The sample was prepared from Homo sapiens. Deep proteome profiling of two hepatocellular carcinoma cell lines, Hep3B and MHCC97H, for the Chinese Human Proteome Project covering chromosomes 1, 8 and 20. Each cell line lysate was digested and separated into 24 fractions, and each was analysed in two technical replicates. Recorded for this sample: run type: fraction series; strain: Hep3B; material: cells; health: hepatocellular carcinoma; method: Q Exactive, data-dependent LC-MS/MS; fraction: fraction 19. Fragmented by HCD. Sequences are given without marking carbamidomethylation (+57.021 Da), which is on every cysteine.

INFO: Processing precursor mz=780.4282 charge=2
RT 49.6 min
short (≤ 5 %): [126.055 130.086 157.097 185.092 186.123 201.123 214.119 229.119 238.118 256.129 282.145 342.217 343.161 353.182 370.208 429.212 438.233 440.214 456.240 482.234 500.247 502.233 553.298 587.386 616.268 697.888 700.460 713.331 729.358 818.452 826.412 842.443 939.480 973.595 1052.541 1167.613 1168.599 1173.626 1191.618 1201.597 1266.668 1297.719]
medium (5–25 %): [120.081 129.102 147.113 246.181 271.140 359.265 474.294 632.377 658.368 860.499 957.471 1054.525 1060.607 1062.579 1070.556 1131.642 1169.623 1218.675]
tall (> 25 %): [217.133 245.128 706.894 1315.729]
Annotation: [(147.113, "y1 +K"), (246.181, "y2 +V"), (359.265, "y3 +L"), (474.294, "y4 +D"), (700.460, "y6 +LL"), (860.499, "y7 +C"), (1060.607, "y9 +SL"), (1131.642, "y10 +A"), (1218.675, "y11 +S"), (1315.729, "y12 +P"), (658.368, "y12(2+)"), (706.894, "y13(2+) +P"), (245.128, "b2 +FP"), (429.212, "b4 +PS"), (500.247, "b5 +A"), (1201.597, "b11"), (129.102, "y1-H2O"), (130.086, "y1-NH3"), (1297.719, "y12-H2O"), (697.888, "y13-H2O(2+)"), (217.133, "a2"), (157.097, "int PS-CO"), (185.092, "int PS"), (201.123, "int SL"), (229.119, "int LD"), (238.118, "int PSA-H2O"), (256.129, "int PSA"), (282.145, "int PPS"), (343.161, "int PSAS"), (353.182, "int PPSA"), (440.214, "int PPSAS"), (502.233, "int CLLD"), (553.298, "int PPSASL"), (120.081, "immonium F")]
Leading candidate: FPPSASLCLLDLVK
Certainty: near certain, 99%
Not ruled out: none close
PTMs: only the fixed ones
Formula: C72H118N16O20S
Calculated mass: 1558.8429 Da
Mass error: -0.7 ppm
Explained intensity: 77%
Protein: DNA-dependent protein kinase catalytic subunit (PRKDC, P78527)
Location: 1157-1170
Order not fixed by the main ion series: S6-L7